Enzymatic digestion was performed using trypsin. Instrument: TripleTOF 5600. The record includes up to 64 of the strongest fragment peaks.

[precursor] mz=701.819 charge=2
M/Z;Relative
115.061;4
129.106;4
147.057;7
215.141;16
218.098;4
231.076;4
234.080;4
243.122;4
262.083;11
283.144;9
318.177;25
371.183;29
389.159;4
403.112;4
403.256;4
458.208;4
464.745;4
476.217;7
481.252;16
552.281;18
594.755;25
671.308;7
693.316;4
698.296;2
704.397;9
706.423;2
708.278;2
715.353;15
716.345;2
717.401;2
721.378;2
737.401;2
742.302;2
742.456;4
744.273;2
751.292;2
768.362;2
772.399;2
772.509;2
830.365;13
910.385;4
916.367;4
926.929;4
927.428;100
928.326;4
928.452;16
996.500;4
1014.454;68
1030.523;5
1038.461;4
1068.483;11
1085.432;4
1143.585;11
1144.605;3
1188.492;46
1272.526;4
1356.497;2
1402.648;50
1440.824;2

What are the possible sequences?
LTC(+71.04)SPDYAYGNK - 99%

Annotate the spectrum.
215.141 → b2
318.177 → y3
458.208 → b4-18
476.217 → b4
552.281 → y5
594.755 → y10^2+
693.316 → precursor-17^2+
715.353 → y6
830.365 → y7
910.385 → y8-17
927.428 → y8
1014.454 → y9
1188.492 → y10
1272.526 → y11-17

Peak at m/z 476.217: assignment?
mz=476.217; ion=b4; description=the first 4 residues (LTCS), charge 1+

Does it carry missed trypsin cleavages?
It has none.

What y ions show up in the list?
y3, y5, y6, y7, y8, y9 and y10.